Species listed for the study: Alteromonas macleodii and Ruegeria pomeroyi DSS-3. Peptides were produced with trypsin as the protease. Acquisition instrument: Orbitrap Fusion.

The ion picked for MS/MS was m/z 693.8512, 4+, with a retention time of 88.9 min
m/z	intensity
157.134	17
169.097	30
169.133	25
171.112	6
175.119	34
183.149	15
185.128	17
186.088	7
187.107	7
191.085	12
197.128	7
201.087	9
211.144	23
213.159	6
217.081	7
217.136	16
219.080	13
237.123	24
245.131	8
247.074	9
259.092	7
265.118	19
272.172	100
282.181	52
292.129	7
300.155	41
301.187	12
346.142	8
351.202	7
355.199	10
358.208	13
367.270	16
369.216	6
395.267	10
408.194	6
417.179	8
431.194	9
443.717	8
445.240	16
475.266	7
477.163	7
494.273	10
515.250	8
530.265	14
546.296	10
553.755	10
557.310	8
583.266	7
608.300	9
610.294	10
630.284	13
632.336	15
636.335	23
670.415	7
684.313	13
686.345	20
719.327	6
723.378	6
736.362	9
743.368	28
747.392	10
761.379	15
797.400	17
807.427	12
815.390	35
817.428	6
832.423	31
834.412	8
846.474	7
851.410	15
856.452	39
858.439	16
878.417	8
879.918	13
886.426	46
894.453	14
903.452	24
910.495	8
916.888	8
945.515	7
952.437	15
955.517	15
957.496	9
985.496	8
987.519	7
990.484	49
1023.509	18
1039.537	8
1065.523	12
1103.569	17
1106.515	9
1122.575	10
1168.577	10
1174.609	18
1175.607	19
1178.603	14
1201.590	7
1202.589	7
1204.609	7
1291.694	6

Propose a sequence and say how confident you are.
1) IRSEAEEAVSSGAGHLLLTDQYSGPGK 0.99

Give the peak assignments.
301.19,y3 +PGK
358.21,y4 +G
445.24,y5 +S
608.30,y6 +Y
736.36,y7 +Q
952.44,y9 +TD
1065.52,y10 +L
1178.60,y11 +L
1291.69,y12 +L
807.43,y16++
894.45,y18++ +SS
557.31,b5
686.35,b6 +E
815.39,b7 +E
408.19,b7++
886.43,b8 +A
443.72,b8++
985.50,b9 +V
187.11,y2-NH3
719.33,y7-NH3
957.50,a9
Looks chimeric with: LPALSAAESAALDR, 2+, precursor 692.87. Ions: y1 175.12, b2 211.14, b3 282.18, b4 395.27, y6 632.34, y7 761.38, y9 903.45, y10 990.48, y11 1103.57, y12 1174.61